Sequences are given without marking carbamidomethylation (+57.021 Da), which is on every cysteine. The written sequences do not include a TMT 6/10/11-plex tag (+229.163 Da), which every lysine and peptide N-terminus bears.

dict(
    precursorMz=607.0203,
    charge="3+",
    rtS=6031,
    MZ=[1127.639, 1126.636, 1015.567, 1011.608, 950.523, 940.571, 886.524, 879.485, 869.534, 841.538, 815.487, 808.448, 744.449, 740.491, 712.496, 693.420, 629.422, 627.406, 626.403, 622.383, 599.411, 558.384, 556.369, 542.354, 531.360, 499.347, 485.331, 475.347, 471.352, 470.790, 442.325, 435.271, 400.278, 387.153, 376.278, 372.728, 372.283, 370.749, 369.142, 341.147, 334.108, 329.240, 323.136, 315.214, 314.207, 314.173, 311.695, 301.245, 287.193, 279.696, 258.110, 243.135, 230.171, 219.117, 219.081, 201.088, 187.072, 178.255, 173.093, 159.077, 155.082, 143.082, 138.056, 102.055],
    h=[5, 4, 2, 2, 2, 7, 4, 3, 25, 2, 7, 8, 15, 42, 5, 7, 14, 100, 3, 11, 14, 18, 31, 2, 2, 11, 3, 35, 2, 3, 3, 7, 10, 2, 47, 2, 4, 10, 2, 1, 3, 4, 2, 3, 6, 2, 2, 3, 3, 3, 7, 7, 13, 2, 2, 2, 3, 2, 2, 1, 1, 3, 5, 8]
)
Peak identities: y1 376.28, y2 475.35, y3 622.38, y3++ 311.70, y4 693.42, y5 808.45, y6 879.49, y7 950.52, b1 287.19, b2 400.28, b3 499.35, b4 556.37, b5 627.41, b6 740.49, b7 869.53, b8 940.57, b9 1011.61, b10 1126.64, y3-CH4SO 558.38, y3-CH4SO++ 279.70, y4-CH4SO 629.42, y5-CH4SO 744.45, y6-CH4SO 815.49, y7-CH4SO 886.52, y8-CH4SO 1015.57, a2 372.28, a3 471.35, a5 599.41, a6 712.50, a7 841.54, internal AA 143.08, internal AD-CO 159.08, internal EA-CO 173.09, internal AD 187.07, internal EA 201.09, internal AM[Oxidation] 219.08, internal IE 243.14, internal AAD 258.11, internal AIE 314.17, internal DAM[Oxidation] 334.11, internal EAAD 387.15, E immonium 102.06, tag ion 230.17, b10 13C 1127.64
Hits:
1. GLVGAIEAADAM[Oxidation]VK (prob. 99%)
Molecular formula: C74[13C]8H141N17[15N]2O24S
Precursor mass error: +3.5 ppm
Bond coverage: 13 of 13
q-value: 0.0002
Neutral mass: 1818.039 Da

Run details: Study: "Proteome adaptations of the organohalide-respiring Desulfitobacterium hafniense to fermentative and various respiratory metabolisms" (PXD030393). Taxon: Desulfitobacterium hafniense DCB-2. Sample conditions: strain: DCB-2; material: cells; extract: OFF-Gel peptide fraction; fraction: 02. For digestion, trypsin was used. Spectra were acquired by HCD fragmentation; the instrument was Orbitrap Fusion Lumos.